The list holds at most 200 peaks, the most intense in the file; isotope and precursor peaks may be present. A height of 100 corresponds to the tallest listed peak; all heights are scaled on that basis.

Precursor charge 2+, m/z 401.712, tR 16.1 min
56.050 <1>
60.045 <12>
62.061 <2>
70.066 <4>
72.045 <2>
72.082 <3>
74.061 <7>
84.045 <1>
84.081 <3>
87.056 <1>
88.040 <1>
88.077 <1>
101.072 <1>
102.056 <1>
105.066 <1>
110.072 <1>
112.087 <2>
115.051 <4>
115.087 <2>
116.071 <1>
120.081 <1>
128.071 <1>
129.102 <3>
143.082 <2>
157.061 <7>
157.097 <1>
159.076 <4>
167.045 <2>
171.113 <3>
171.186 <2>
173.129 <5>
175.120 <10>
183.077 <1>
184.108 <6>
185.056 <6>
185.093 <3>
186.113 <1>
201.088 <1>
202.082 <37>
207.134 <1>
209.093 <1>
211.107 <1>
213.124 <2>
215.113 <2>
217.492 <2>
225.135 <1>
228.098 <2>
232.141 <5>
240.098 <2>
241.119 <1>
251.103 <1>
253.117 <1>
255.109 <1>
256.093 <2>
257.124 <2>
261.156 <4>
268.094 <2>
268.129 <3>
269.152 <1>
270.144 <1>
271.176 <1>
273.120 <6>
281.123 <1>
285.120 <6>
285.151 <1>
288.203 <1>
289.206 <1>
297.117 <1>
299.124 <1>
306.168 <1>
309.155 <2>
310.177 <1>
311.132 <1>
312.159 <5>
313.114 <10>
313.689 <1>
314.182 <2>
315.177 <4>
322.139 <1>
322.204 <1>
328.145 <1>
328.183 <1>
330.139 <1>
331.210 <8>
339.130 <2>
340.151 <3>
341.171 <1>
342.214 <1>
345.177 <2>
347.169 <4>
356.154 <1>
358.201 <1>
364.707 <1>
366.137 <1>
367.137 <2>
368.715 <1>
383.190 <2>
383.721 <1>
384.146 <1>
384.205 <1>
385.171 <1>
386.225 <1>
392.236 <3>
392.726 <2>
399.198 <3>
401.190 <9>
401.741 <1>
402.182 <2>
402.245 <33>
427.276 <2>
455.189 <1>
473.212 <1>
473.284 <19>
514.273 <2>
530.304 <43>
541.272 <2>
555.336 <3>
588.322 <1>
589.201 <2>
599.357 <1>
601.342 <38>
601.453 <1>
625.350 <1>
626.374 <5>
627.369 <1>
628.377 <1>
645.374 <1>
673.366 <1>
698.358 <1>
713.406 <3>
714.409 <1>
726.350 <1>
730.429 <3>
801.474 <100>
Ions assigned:
- y1, 175.120
- y2, 232.141
- y3, 331.210
- y5, 473.284
- y6, 530.304
- y7, 601.342
- b2, 202.082
- b3, 273.120
- b4, 330.139
- y2-NH3, 215.113
- y3-NH3, 314.182
- y8-NH3, 698.358
- b2-NH3, 185.056
- b3-H2O, 255.109
- b3-NH3, 256.093
- b4-NH3, 313.114
- b6-NH3, 455.189
- a1, 60.045
- int. AA-CO, 115.087
- int. VG-CO, 129.102
- int. AA, 143.082
- int. VG, 157.097
- int. AV, 171.113
- immonium V, 72.082
- immonium N, 87.056
- immonium R-NH3, 112.087
Match: SNAGAAVGR
Match confidence: almost certain
Not ruled out: -
Elemental formula: C31H55N13O12 | Explained intensity: 40% | Cleavages seen: 6 of 8 | Taxon: Homo sapiens | Observed mass: 801.409 Da | Order not shown by the fragments: S1-N2

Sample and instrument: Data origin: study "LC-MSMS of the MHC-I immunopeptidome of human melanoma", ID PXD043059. Species: Homo sapiens. Sample conditions: extract: MHC class I immunoprecipitated peptides. There was no protease digestion in this experiment. Acquisition instrument: orbitrap.